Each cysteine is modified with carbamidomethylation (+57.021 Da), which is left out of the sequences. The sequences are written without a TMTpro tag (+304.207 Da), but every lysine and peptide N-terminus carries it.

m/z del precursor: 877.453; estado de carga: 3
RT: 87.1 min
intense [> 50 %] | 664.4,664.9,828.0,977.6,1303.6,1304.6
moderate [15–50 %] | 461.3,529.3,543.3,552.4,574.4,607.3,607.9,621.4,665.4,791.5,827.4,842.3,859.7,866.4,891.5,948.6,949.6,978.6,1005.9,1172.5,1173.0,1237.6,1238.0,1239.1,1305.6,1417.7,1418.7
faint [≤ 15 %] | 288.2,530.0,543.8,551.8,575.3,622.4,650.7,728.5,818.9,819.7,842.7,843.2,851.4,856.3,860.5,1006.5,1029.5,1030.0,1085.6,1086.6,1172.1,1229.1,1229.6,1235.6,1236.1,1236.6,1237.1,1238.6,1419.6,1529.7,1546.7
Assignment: GVLPGYGHQNPNDWGLGFEIR
Match confidence: 99%
Mods: only the fixed ones | Chemical formula: C114[13C]7H177N31[15N]2O33 | Calculated mass: 2629.3362 Da | Bond coverage: 13 of 20 | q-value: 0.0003 | Species: Streptomyces formicae | Precursor neutral mass: 2629.337 Da | Residues whose order the peaks leave open: G1-V2, P4-G5, P11-D13, G15-L16, G17-E19
Ions assigned: 1303.6 y11 | 1304.6 y11 iso1 | 977.6 y8 | 664.4 b10^2+ | 607.3 b9^2+ | 827.4 b13^2+ | 574.4 b3 | 978.6 y8 iso1 | 948.6 b7 | 1417.7 y12 | 1172.5 b19^2+ | 949.6 b7 iso1 | 791.5 y7 | 621.4 y5 | 842.3 y14^2+ | 891.5 b6 | 543.3 b8^2+ | 1005.9 b16^2+ | 461.3 b2 | 1085.6 b8 or y19^2+ | 1229.1 b20^2+ | 1029.5 y18^2+ | 575.3 b3 iso1 | 288.2 y2 | 622.4 y5 iso1 | 728.5 b5

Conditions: Origin (species): Streptomyces formicae. Recorded for this sample: material: whole-cell biomass; medium: SFM agar; time: 5 days growth. Digested with trypsin. The fragmentation method was CID, and the measurements were made on Orbitrap Eclipse. Expect fragment mass errors of up to 0.5 m/z.